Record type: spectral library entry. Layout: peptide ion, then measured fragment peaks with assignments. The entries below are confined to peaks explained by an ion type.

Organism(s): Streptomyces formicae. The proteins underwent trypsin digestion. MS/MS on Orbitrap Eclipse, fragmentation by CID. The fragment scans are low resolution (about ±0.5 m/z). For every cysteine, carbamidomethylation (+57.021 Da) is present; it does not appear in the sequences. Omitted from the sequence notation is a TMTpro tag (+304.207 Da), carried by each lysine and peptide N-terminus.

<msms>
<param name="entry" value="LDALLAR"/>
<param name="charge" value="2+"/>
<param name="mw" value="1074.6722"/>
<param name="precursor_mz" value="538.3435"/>
<mz>175.07 229.10 342.19 390.22 418.29 529.36 533.31 543.37 604.31 658.39 717.43 830.59 901.50</mz>
<rel>135 86 51 325 114 290 808 1000 90 92 239 245 313</rel>
<label>"y1" "y2-NH3" "y3-NH3" "a1" "b1" "precursor-H2O^2+" "b2" "y5" "b3" "y6" "b4" "b5" "b6"</label>
</msms>
Match probability: 99%

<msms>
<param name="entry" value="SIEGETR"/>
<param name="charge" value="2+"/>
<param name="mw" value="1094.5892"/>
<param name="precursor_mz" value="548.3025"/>
<mz>175.06 259.11 276.15 392.22 462.16 463.15 505.39 539.28 634.38 691.43 704.39 792.47 820.46 921.49</mz>
<rel>25 34 610 36 228 15 52 278 262 41 33 45 1000 104</rel>
<label>"y1" "y2-NH3" "y2" "b1" "y4" "y4 M+1" "b2" "precursor-H2O^2+" "b3" "b4" "y6" "a5" "b5" "b6"</label>
</msms>
Match probability: 99%

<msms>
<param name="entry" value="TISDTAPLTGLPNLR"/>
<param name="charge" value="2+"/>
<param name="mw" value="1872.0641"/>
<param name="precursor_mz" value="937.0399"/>
<mz>406.29 499.24 519.41 606.33 669.38 721.41 822.42 893.45 927.96 980.63 1051.63 1103.55 1152.65 1153.57 1204.62 1267.70 1268.63 1336.62 1354.72 1374.76 1467.77 1568.84 1698.96</mz>
<rel>195 141 110 65 155 628 212 536 175 600 241 116 1000 134 126 207 53 51 528 339 371 78 71</rel>
<label>"b1" "y4" "b2" "b3" "y6" "b4" "b5" "b6" "precursor-H2O^2+" "y9" "y10" "b8" "y11" "y11 M+1" "b9" "y12" "y12 M+1" "y13-H2O" "y13" "b11" "y14" "b13-NH3" "b14"</label>
</msms>
Match probability: 99%